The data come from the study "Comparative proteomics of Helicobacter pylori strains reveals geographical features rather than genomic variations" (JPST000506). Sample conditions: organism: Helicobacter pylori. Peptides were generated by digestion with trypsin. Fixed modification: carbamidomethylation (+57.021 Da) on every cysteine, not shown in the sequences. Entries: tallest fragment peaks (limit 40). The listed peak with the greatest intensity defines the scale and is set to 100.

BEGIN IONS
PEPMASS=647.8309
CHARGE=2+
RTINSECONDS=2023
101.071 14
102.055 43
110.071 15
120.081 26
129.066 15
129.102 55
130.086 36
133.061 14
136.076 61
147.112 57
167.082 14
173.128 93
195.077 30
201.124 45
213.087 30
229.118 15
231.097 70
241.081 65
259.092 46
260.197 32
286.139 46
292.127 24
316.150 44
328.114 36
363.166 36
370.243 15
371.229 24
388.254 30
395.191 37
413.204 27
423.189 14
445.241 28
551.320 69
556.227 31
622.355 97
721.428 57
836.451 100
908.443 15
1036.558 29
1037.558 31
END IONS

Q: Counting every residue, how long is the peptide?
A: A total of 11 residues.

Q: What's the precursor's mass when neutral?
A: A neutral mass of 1293.647 Da follows from (m/z − 1.00728) × 2.

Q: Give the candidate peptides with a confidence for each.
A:
  EESLDVAYQIK, probability 99%

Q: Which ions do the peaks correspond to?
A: 101.071 = imm(Q), 102.055 = a1, 129.102 = y1-H2O, 130.086 = y1-NH3, 136.076 = imm(Y), 147.112 = y1, 173.128 = internal-SL-CO, 201.124 = internal-SL, 229.118 = internal-LD, 231.097 = a2, 241.081 = b2-H2O, 259.092 = b2, 260.197 = y2, 286.139 = internal-DVA, 292.127 = internal-YQ, 316.150 = internal-SLD, 328.114 = b3-H2O, 363.166 = internal-AYQ, 370.243 = y3-H2O, 371.229 = y3-NH3, 388.254 = y3, 551.320 = y4, 556.227 = b5-H2O, 622.355 = y5, 721.428 = y6, 836.451 = y7, 1036.558 = y9, 1037.558 = y9 isotope

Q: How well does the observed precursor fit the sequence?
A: theoretical_mz=647.8299; error=+1.5 ppm.

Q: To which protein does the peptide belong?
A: DNA 3'-5' helicase (EGM89_04310, A0AB74KKQ7, Helicobacter pylori), residues 313 to 323; it is shared, with other genes numbering 32.